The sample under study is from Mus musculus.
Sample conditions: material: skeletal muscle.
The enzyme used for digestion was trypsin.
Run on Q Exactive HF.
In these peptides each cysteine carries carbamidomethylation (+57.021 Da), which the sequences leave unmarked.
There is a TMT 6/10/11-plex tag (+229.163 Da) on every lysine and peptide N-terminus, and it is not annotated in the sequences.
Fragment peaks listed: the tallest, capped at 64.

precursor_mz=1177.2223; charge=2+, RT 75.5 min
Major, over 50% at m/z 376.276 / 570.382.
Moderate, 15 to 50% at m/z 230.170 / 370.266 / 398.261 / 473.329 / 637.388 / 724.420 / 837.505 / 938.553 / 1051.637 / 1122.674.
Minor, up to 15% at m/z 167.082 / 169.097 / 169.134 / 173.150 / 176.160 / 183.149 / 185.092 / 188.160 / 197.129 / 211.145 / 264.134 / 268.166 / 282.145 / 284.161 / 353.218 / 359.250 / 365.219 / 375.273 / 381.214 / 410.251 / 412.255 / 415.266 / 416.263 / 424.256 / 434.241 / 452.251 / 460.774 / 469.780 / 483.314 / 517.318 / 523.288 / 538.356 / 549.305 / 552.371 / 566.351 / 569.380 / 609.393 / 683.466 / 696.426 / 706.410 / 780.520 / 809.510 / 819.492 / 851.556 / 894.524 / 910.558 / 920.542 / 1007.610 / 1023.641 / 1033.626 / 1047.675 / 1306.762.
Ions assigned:
y1 +K	376.276
y2 +P	473.329
y3 +P	570.382
y4 +L	683.466
y5 +P	780.520
y6 +A	851.556
y8 +PV	1047.675
b2 +PA	398.261
b4 +PA	566.351
b5 +A	637.388
b6 +S	724.420
b7 +L	837.505
b8 +T	938.553
b9 +L	1051.637
b10 +A	1122.674
b12 +PS	1306.762
y1-17	359.250
y3-18	552.371
b6-18	706.410
b7-18	819.492
b8-18	920.542
b9-18	1033.626
a2	370.266
a4	538.356
a5	609.393
a6	696.426
a7	809.510
a8	910.558
a9	1023.641
PS-18 internal	167.082
AP internal	169.097
PV-28 internal	169.134
PL-28 internal	183.149
PS internal	185.092
PV internal	197.129
PL internal	211.145
PSP-18 internal	264.134
PVA internal	268.166
PSP internal	282.145
SPV internal	284.161
PVAP internal	365.219
PSPV internal	381.214
PSPVA internal	452.251
PSPVAP internal	549.305
tag ion	230.170
Best candidate: PAPAASLTLAPSPVAPLPPK
Match confidence: firm, 99%
Calculated monoisotopic mass: 2352.4186 Da; Precursor mass error: +4.8 ppm; Neutral mass: 2352.430 Da; Stretches of unproven order: P1-A2, P3-A4, P11-S12, P13-V14